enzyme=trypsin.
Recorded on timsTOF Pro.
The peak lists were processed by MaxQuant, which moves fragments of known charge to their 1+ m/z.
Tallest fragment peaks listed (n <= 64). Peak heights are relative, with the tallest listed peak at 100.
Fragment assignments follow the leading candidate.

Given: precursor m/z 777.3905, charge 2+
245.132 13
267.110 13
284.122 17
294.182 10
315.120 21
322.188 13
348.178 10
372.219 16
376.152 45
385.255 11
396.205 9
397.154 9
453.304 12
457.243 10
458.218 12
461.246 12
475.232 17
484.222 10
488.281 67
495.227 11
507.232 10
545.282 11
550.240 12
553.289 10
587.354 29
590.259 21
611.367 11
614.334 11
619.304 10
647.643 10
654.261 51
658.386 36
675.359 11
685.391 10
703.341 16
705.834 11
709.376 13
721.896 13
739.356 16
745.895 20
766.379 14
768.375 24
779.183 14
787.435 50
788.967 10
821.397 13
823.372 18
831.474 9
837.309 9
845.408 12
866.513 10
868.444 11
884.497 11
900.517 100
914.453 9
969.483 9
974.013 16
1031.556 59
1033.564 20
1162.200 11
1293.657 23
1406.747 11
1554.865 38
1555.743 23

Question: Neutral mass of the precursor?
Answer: The value is 1552.766 Da, the product of (m/z − 1.00728) and 2.

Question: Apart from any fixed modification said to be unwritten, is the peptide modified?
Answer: Reportable modification: yes; oxidation on M1.

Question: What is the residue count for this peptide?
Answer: The peptide has 13 residues.

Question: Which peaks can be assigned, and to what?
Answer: 488.281 is y4, 587.354 is y5 +V, 658.386 is y6 +A, 787.435 is y7 +E, 900.517 is y8 +L, 1031.556 is y9 +M, 1293.657 is y11 +DF, 1406.747 is y12 +L, 376.152 is b3 +M(ox)LD, 654.261 is b5 +FM, 768.375 is p-H2O++, 245.132 is int(ML)

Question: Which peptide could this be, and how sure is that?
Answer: M(ox)LDFMLEAVNNIK, 0.99

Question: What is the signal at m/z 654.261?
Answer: The identity of the m/z 654.261 peak is b5: the first 5 residues (MLDFM), charge 1+.

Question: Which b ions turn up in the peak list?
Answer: b3 and b5.